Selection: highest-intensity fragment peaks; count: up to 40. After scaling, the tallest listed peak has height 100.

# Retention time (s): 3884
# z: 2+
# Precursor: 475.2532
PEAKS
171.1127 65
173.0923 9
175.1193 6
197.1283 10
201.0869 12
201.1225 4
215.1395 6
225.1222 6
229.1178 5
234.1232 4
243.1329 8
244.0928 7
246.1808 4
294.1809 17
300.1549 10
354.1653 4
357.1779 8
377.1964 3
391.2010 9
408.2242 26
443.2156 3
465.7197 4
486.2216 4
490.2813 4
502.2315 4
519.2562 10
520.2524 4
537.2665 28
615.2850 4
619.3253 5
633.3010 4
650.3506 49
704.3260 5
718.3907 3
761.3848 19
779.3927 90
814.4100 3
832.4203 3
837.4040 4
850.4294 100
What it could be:
* VAELENFK	0.99
Mods: none | Intensity explained: 85% | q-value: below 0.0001 | Organism: Aquifex aeolicus
Fragment ions: y2 +FK = 294.1809, y3 +N = 408.2242, y4 +E = 537.2665, y5 +L = 650.3506, y6 +E = 779.3927, y7 +A = 850.4294, b2 +VA = 171.1127, b3 +E = 300.1549, y3-NH3 = 391.2010, y4-H2O = 519.2562, y6-H2O = 761.3848, y7-H2O = 832.4203, AE-CO internal = 173.0923, AE internal = 201.0869, EL-CO internal = 215.1395, EL-H2O internal = 225.1222, EL internal = 243.1329, EN internal = 244.0928, LEN internal = 357.1779, AELE internal = 443.2156, ELEN internal = 486.2216

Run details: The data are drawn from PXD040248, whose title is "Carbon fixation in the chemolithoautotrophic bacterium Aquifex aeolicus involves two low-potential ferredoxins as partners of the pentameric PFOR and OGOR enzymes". The specimen is from Aquifex aeolicus. The sample: strain: VF5; material: cells; medium: SME mineral medium with thiosulfate under H2/CO2; time: late exponential phase; extract: total protein extract (5% SDS), S-Trap digestion. For digestion, trypsin was used. The instrument was Q Exactive, and the fragmentation method was HCD.